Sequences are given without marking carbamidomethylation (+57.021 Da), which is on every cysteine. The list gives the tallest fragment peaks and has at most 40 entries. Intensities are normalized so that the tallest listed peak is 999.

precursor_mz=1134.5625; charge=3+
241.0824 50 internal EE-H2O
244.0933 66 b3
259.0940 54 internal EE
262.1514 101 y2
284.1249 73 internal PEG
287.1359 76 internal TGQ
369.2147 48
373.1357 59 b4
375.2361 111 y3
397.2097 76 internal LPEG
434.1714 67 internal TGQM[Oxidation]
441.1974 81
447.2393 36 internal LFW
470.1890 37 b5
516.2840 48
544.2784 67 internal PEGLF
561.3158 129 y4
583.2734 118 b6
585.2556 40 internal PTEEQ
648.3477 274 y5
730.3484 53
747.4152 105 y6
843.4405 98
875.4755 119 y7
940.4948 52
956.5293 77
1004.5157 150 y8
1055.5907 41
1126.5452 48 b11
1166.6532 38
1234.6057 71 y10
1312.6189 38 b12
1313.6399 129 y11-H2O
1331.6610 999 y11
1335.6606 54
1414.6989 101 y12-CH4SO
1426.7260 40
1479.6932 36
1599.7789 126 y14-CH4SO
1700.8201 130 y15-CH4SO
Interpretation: GGEEPLPEGLFWLLVTGQM[Oxidation]PTEEQVSWLSR (prob. 0.99)
Mods: oxidation on M19 | Calculated mass: 3400.6649 Da | Precursor error: +0.2 ppm | Cleavages seen: 15 of 29 | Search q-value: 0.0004 | Source protein: Citrate synthase, mitochondrial (Cs, Q9CZU6) | Protein positions: 110-139 | Species: Mus musculus | Precursor neutral mass: 3400.666 Da

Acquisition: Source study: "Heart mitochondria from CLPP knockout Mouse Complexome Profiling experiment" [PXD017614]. Sampled organism(s): Mus musculus. The sample: material: heart mitochondria; extract: digitonin, BN-PAGE gel slices. The sample was digested using trypsin. What were the spectra measured on? Q Exactive. These are deconvoluted peaks, so an ion of higher charge, the precursor included, can appear at its 1+ m/z.